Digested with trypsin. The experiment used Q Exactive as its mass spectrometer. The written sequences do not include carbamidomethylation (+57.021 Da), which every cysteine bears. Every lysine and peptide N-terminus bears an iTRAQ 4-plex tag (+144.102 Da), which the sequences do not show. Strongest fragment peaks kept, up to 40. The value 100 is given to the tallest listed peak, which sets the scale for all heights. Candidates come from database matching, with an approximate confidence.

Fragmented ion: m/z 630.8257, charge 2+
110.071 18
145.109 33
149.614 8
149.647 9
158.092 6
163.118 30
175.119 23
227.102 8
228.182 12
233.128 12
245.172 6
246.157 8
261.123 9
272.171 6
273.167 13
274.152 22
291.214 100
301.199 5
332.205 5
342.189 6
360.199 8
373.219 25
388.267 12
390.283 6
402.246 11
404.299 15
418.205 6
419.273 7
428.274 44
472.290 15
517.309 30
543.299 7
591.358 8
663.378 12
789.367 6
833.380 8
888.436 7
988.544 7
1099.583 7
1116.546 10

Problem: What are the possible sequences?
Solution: EVVMDDHK (very strong)

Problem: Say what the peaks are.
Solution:
  291.21 y1
  428.27 y2
  145.11 cleaved tag
  373.22 b2
  274.15 b1
  110.07 immonium H
  472.29 b3
  833.38 b6
  246.16 a1
  888.44 y6
  543.30 y3
  789.37 y5

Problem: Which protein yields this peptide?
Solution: Sodium/potassium-transporting ATPase subunit alpha-4 (Atp1a4, Q9WV27), residues 47 to 54.

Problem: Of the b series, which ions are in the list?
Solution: b1, b2, b3 and b6.

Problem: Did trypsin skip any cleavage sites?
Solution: No missed sites.

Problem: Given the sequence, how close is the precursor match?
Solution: Calculated m/z: 630.8285; error: -4.4 ppm.